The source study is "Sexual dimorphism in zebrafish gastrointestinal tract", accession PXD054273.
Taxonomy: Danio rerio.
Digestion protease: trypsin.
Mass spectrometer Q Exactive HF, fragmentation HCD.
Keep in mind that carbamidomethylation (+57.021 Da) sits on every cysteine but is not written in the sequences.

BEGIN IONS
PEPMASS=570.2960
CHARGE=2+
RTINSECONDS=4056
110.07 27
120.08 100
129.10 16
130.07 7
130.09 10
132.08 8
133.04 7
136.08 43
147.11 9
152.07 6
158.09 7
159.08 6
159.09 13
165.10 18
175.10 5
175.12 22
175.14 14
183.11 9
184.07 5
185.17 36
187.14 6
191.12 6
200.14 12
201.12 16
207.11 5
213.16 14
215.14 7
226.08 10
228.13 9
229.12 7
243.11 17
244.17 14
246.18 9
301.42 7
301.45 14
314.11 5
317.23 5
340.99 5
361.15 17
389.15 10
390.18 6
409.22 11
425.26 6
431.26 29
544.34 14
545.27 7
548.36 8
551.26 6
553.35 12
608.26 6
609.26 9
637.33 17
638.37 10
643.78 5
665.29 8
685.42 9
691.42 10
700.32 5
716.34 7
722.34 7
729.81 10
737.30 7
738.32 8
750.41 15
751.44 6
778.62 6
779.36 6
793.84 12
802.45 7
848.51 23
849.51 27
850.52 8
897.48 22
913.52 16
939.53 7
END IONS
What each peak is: 120.08 [imm F], 158.09 [y1-NH3], 175.12 [y1], 226.08 [b2-NH3], 243.11 [b2], 390.18 [b3], 409.22 [y3], 637.33 [y5], 750.41 [y6], 897.48 [y7]
Likeliest peptide: NQFLLDSFR
Assignment confidence: 0.98
Also possible: none found
Molecular formula: C52H78N14O15
Error: +0.3 ppm
Share of listed intensity explained: 24%
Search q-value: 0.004
Protein: Collagen alpha-6(VI) chain isoform X1 (LOC100535278, A0AC58H351)
Protein positions: 1675-1683
Precursor neutral mass: 1138.577 Da
Specificity: one end was not made by the enzyme
Residues the ladder does not order: N1-Q2, L5-D6, S7-F8